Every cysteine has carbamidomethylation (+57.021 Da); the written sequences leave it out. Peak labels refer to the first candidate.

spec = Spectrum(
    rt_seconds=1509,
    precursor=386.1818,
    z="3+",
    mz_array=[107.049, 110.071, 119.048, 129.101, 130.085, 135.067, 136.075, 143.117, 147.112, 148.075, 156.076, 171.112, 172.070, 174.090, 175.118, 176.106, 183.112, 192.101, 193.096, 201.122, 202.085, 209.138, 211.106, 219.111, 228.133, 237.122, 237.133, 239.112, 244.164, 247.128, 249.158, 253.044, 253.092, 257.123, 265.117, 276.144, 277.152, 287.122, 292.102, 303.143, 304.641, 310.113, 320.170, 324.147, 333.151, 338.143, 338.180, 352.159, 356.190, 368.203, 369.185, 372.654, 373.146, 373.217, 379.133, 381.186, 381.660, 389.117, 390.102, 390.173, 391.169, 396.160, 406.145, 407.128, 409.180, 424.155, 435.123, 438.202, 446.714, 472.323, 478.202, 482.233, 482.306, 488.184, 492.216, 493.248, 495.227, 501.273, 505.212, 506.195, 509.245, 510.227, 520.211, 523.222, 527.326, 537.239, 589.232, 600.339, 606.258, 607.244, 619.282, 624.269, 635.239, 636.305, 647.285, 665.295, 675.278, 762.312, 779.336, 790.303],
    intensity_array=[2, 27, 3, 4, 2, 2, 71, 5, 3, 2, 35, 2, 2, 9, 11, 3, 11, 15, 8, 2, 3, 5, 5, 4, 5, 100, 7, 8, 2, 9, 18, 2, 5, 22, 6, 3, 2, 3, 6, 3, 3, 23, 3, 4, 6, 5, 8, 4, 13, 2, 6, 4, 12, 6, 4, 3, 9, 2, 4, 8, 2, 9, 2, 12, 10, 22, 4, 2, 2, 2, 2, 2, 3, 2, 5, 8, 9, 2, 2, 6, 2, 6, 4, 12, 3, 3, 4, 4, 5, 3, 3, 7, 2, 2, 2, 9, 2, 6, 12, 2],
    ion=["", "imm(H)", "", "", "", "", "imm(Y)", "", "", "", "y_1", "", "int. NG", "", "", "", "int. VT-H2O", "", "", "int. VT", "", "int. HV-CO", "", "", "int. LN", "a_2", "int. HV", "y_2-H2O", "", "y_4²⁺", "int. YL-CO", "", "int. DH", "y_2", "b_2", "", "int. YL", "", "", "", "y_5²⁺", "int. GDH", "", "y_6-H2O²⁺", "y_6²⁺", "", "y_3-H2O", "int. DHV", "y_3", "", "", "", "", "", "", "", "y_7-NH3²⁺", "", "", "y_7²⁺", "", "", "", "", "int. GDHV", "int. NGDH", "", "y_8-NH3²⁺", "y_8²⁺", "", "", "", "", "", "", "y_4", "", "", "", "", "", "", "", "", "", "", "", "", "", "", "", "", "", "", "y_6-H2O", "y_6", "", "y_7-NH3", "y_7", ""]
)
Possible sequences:
  TYLNGDHVTH: 99%
Formula: C50H73N15O17 | Monoisotopic mass: 1155.5309 Da | Error: -6.3 ppm | Explained intensity: 63% | Protein match: Glutathione S-transferase class-mu 26 kDa isozyme (P08515) | Taxon: Schistosoma japonicum | Measured neutral mass: 1155.524 Da | Residues the ladder does not order: T1-Y2

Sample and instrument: Biological source: Mus musculus. Conditions of this sample: material: neutrophils; treatment: fMLP; bait GST-Rac1-G15A; extract: GST-Rac1-G15A pull-down, high-pH reversed-phase fractions. The sample was digested using trypsin. Instrument: Orbitrap Fusion Lumos, HCD.